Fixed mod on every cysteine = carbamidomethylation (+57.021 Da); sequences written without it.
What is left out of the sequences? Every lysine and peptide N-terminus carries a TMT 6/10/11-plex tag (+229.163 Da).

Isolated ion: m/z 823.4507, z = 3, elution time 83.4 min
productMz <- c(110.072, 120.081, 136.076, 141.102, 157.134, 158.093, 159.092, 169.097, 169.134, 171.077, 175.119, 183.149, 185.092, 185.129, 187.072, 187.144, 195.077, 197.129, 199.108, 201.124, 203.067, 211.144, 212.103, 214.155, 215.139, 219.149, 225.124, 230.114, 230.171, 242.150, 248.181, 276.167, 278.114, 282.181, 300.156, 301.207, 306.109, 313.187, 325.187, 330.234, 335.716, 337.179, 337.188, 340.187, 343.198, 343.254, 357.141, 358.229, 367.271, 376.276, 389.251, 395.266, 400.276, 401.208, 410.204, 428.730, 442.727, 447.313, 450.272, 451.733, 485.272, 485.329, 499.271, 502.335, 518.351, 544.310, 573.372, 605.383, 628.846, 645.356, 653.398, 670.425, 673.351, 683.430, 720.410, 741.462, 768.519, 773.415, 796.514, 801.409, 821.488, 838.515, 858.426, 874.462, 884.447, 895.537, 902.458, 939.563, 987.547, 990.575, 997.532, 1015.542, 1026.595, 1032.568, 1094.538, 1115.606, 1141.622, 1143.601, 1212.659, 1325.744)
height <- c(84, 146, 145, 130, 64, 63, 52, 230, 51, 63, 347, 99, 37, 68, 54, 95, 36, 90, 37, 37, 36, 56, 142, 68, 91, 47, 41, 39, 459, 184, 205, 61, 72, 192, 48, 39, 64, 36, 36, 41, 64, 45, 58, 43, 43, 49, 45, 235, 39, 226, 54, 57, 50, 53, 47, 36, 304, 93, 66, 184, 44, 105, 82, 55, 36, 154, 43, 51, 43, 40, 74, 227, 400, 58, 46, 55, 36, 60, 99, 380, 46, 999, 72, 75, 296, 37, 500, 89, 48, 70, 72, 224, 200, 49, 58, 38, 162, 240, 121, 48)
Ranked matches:
- QWEQTLQLADSTPAPALLTR - 99%
Mods: only the fixed ones; Mass error: +1.2 ppm; Matched intensity: 70%; Bonds covered: 19 of 19; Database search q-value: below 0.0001; Neutral mass: 2467.330 Da; Stretches of unproven order: none
Assigned peaks: 175.119 is y1, 276.167 is y2, 389.251 is y3, 502.335 is y4, 573.372 is y5, 670.425 is y6, 335.716 is y6(2+), 741.462 is y7, 838.515 is y8, 939.563 is y9, 1026.595 is y10, 1141.622 is y11, 1212.659 is y12, 1325.744 is y13, 358.229 is b1, 544.310 is b2, 673.351 is b3, 801.409 is b4, 902.458 is b5, 1015.542 is b6, 1143.601 is b7, 158.093 is y1-NH3, 653.398 is y6-NH3, 821.488 is y8-NH3, 884.447 is b5-H2O, 997.532 is b6-H2O, 330.234 is a1, 645.356 is a3, 773.415 is a4, 874.462 is a5, 987.547 is a6, 1115.606 is a7, 141.102 is internal PA-CO, 157.134 is internal LA-CO, 169.097 is internal PA, 185.129 is internal LA, 187.072 is internal AD, 187.144 is internal TL-CO, 197.129 is internal TL-H2O, 199.108 is internal TP, 203.067 is internal DS, 212.103 is internal QT-H2O, 214.155 is internal LQ-CO, 215.139 is internal TL, 230.114 is internal QT, 242.150 is internal LQ, 282.181 is internal PAL, 300.156 is internal LAD, 313.187 is internal QLA, 325.187 is internal QTL-H2O, 337.188 is internal PAPA, 343.198 is internal QTL, 395.266 is internal PALL, 450.272 is internal PAPAL, 159.092 is imm. W, 230.171 is cleaved tag
Another precursor seems to contribute: VGVPTIPGSDGLLTDVDSAAK, 3+, precursor 824.13. Ions: 376.276 is y1, 447.313 is y2, 485.329 is b3, 518.351 is y3, 605.383 is y4, 683.430 is b5, 720.410 is y5, 796.514 is b6

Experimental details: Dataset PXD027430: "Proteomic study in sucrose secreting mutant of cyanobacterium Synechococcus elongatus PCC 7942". In terms of species, the sample is from Synechococcus elongatus PCC 7942 = FACHB-805. Conditions of this sample: strain: PCC 7942. The sample was digested using trypsin. Tandem mass spectra were obtained on Q Exactive HF.